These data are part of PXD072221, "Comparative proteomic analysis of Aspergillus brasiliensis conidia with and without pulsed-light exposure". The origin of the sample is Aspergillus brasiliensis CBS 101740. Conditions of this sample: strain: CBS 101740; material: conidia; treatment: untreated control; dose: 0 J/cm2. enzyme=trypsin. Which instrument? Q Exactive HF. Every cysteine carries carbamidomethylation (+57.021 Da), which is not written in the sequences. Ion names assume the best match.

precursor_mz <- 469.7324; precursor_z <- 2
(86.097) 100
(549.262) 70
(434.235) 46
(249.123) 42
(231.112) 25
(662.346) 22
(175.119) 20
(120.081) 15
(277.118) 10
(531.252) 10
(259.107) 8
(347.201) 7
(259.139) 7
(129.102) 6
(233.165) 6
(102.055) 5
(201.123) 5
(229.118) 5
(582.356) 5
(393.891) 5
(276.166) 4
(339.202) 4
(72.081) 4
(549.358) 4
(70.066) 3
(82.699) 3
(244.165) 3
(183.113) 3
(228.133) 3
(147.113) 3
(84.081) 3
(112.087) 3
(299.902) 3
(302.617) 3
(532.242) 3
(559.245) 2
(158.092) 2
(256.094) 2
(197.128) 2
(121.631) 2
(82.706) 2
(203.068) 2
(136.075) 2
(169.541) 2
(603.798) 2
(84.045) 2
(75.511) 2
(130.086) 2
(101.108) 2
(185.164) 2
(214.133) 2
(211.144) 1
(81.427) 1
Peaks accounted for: 84.045 = imm(E-H2O) | 86.097 = imm(L/I) | 102.055 = a1 | 112.087 = imm(R-NH3) | 120.081 = imm(F) | 158.092 = y1-NH3 | 175.119 = y1 | 201.123 = internal ID-CO | 203.068 = internal DS | 229.118 = internal ID | 249.123 = a2 | 259.107 = b2-H2O | 259.139 = y2-NH3 | 276.166 = y2 | 277.118 = b2 | 347.201 = y3 | 434.235 = y4 | 531.252 = y5-H2O | 549.262 = y5 | 662.346 = y6
Top hit: EFIDSATR
Confidence: 99%
Modified residues: none
Formula: C40H63N11O15
Calculated mass: 937.4505 Da
Precursor mass error: -0.3 ppm
Backbone bonds with an ion: 6 of 7
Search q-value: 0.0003
Precursor neutral mass: 937.450 Da